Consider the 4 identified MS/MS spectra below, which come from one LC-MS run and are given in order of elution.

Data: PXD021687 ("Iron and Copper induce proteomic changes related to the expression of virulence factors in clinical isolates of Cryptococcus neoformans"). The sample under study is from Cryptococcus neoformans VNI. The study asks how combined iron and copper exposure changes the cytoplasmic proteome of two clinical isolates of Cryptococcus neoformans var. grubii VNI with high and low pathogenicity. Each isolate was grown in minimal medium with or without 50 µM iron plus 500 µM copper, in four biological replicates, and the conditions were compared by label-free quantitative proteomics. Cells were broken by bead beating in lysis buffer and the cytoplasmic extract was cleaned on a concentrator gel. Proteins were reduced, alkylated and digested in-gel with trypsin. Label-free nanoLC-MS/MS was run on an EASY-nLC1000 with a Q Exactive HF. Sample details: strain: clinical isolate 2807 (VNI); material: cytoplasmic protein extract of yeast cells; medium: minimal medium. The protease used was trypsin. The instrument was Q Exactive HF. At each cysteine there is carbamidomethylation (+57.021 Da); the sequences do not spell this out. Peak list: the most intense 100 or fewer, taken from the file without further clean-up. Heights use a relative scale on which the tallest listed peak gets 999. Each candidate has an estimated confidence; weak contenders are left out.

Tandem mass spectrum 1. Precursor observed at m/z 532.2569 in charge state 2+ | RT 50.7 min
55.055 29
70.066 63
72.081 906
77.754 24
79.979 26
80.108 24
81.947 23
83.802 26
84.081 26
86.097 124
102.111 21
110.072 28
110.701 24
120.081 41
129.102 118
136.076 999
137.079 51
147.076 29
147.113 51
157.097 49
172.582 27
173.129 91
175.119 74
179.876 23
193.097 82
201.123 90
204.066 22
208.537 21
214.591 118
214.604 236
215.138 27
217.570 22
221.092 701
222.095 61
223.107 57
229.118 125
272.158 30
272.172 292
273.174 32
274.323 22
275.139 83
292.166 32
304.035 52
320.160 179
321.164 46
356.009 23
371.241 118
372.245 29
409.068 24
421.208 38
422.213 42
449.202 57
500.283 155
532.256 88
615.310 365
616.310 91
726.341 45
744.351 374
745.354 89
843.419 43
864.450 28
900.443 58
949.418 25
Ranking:
  YGVEDEVPR, 99%
Interpreted peaks: 175.119 [y1]; 272.172 [y2]; 371.241 [y3]; 500.283 [y4]; 615.310 [y5]; 744.351 [y6]; 843.419 [y7]; 422.213 [y7^2]; 900.443 [y8]; 221.092 [b2]; 320.160 [b3]; 449.202 [b4]; 726.341 [y6-H2O]; 193.097 [a2]; 292.166 [a3]; 421.208 [a4]; 532.256 [parent^2]; 129.102 [GV-CO internal]; 157.097 [GV internal]; 201.123 [VE-CO internal]; 229.118 [VE internal]; 70.066 [Imm-P]; 72.081 [Imm-V]; 136.076 [Imm-Y]; 137.079 [Imm-Y 13C]; 222.095 [b2 13C]; 273.174 [y2 13C]; 321.164 [b3 13C]; 372.245 [y3 13C]; 616.310 [y5 13C]; 745.354 [y6 13C]

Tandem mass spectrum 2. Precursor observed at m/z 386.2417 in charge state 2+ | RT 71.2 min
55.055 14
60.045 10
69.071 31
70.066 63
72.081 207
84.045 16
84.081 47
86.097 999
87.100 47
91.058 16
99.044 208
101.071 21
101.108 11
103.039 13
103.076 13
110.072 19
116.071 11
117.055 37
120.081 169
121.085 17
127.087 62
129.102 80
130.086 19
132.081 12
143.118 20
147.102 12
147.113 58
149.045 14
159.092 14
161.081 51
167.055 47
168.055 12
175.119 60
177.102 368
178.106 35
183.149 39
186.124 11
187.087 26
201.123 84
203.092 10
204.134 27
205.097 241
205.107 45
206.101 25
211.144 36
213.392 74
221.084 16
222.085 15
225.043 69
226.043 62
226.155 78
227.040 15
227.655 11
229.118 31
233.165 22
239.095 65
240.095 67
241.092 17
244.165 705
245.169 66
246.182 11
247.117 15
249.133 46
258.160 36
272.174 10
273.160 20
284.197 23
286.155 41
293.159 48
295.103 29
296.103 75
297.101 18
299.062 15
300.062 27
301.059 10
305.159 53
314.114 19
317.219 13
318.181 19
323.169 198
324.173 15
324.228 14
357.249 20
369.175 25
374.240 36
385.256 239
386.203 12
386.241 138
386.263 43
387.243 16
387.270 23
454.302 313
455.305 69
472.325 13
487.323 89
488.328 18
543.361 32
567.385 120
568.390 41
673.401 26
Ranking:
  GFIPIPK, 98%
Interpreted peaks: 147.113 [y1]; 244.165 [y2]; 357.249 [y3]; 454.302 [y4]; 227.655 [y4^2]; 567.385 [y5]; 284.197 [y5^2]; 205.097 [b2]; 318.181 [b3]; 129.102 [y1-H2O]; 130.086 [y1-NH3]; 226.155 [y2-H2O]; 187.087 [b2-H2O]; 177.102 [a2]; 386.241 [parent^2]; 183.149 [IP-CO internal]; 211.144 [IP internal]; 324.228 [IPI internal]; 70.066 [Imm-P]; 84.081 [Imm-K-NH3]; 86.097 [Imm-L/I]; 101.108 [Imm-K]; 120.081 [Imm-F]; 87.100 [Imm-L/I 13C]; 121.085 [Imm-F 13C]; 178.106 [a2 13C]; 206.101 [b2 13C]; 245.169 [y2 13C]; 455.305 [y4 13C]; 568.390 [y5 13C]

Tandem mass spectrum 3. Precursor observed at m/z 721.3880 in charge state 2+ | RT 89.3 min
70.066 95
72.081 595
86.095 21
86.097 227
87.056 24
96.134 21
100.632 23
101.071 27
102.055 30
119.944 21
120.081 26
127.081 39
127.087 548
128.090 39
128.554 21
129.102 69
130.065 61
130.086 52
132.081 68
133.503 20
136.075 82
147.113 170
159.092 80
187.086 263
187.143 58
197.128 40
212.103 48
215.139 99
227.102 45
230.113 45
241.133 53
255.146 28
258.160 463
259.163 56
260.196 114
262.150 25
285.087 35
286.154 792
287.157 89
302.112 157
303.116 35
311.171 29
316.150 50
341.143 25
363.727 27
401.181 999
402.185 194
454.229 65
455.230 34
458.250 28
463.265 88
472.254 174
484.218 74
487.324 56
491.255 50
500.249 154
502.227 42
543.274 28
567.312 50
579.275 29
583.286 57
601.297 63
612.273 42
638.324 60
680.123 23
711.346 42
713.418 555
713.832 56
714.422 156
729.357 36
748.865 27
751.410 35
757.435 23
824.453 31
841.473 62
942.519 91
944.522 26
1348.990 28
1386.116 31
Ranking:
  VWDVTQPENIIK, 99%
Interpreted peaks: 147.113 [y1]; 260.196 [y2]; 487.324 [y4]; 713.418 [y6]; 841.473 [y7]; 942.519 [y8]; 286.154 [b2]; 401.181 [b3]; 500.249 [b4]; 601.297 [b5]; 729.357 [b6]; 129.102 [y1-H2O]; 130.086 [y1-NH3]; 824.453 [y7-NH3]; 583.286 [b5-H2O]; 711.346 [b6-H2O]; 258.160 [a2]; 472.254 [a4]; 212.103 [TQ-H2O internal]; 227.102 [PE internal]; 230.113 [TQ internal]; 302.112 [WD internal]; 316.150 [DVT internal]; 341.143 [PEN internal]; 454.229 [PENI internal]; 502.227 [WDVT internal]; 567.312 [PENII internal]; 70.066 [Imm-P]; 72.081 [Imm-V]; 86.097 [Imm-L/I]; 87.056 [Imm-N]; 101.071 [Imm-Q]; 102.055 [Imm-E]; 159.092 [Imm-W]; 259.163 [a2 13C]; 287.157 [b2 13C]; 303.116 [WD internal 13C]; 402.185 [b3 13C]; 455.230 [PENI internal 13C]; 714.422 [y6 13C]
Probably mixed in: LTYNSLLFTQSR, charge 2, m/z 721.89; its peaks: 215.139 [b2]; 262.150 [y2]; 491.255 [y4]; 579.275 [b5]; 638.324 [y5]; 751.410 [y6]

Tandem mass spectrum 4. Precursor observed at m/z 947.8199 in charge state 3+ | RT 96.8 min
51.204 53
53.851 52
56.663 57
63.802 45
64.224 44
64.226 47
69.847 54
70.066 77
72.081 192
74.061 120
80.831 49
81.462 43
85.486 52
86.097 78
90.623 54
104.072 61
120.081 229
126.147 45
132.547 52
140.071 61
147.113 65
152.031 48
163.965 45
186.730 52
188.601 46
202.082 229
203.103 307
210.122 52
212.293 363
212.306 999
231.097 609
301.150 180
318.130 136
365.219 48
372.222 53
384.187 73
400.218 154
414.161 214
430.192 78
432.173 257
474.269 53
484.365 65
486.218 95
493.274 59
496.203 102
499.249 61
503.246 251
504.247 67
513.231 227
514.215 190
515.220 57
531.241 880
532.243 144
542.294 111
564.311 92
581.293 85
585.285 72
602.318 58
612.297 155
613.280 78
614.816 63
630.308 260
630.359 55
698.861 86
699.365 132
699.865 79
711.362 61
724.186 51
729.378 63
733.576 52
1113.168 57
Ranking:
  TESNVVVENGVVFAPGDPTIHSVQFAK, 90%
Interpreted peaks: 147.113 [y1]; 74.061 [y1^2]; 365.219 [y3]; 493.274 [y4]; 564.311 [y10^2]; 698.861 [y13^2]; 231.097 [b2]; 318.130 [b3]; 432.173 [b4]; 531.241 [b5]; 630.308 [b6]; 729.378 [b7]; 414.161 [b4-H2O]; 513.231 [b5-H2O]; 514.215 [b5-NH3]; 612.297 [b6-H2O]; 613.280 [b6-NH3]; 711.362 [b7-H2O]; 203.103 [a2]; 503.246 [a5]; 602.318 [a6]; 202.082 [SN internal]; 301.150 [SNV internal]; 400.218 [SNVV internal]; 430.192 [ESNV internal]; 581.293 [PGDPTI internal]; 70.066 [Imm-P]; 72.081 [Imm-V]; 86.097 [Imm-L/I]; 120.081 [Imm-F]; 504.247 [a5 13C]; 515.220 [b5-NH3 13C]; 532.243 [b5 13C]; 699.365 [y13^2 13C]; 699.865 [y13^2 13C2]